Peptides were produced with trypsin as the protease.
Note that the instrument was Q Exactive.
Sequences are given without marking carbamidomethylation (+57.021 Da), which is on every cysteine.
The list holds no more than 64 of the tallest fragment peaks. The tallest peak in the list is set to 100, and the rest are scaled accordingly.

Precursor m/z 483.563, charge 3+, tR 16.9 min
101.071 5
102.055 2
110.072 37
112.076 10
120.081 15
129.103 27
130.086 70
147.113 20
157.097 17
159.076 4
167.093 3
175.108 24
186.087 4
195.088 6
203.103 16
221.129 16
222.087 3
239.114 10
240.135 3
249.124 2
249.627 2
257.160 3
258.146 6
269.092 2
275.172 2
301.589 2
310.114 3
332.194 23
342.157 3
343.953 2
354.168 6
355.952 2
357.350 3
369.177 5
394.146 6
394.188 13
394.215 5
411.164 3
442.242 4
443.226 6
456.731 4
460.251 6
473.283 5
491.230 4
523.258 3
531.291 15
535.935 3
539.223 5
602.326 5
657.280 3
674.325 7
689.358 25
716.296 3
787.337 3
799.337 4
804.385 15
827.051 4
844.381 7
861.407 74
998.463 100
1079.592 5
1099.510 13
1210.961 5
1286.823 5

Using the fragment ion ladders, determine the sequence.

The 3+ precursor ion, m/z 483.563, has neutral mass 1447.667 Da.

Beginning at water plus a proton (19.018), read the y ions from the C-terminus:
y1 147.113: +128.095 = K
y2 275.172: +128.059 = Q
y3 332.194: +57.022 = G
y4 460.251: +128.057 = Q
y5 531.291: +71.040 = A
y6 602.326: +71.035 = A
y7 689.358: +87.032 = S
y8 804.385: +115.027 = D
y9 861.407: +57.022 = G
y10 998.463: +137.056 = H
y11 1099.510: +101.047 = T
Difference between MH+ and the last y ion: 349.16 = a gap, left open

Together the steps give [gap 349.16]THGDSAAQGQK, with each open stretch written as its mass.

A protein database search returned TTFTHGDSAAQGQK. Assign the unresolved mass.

349.16: TTF, 349.164 by calculation
Whole peptide: calculated 1447.669 Da, measured 1447.667.

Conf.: very strong, 99%
What each peak is:
998.463 y10
861.407 y9
130.086 y1-NH3
110.072 immonium H
129.103 y1-H2O
689.358 y7
175.108 a2
332.194 y3
147.113 y1
221.129 internal TF-CO
203.103 b2
120.081 immonium F
804.385 y8
531.291 y5
1099.510 y11
239.114 internal TH
674.325 y13^2
844.381 y9-NH3
460.251 y4
258.146 y2-NH3
195.088 internal HG
443.226 y4-NH3
101.071 immonium Q
602.326 y6
159.076 internal SA
442.242 y4-H2O
186.087 internal QG
411.164 internal THGD
167.093 internal HG-CO
257.160 y2-H2O
310.114 internal HGD
275.172 y2
249.124 internal TF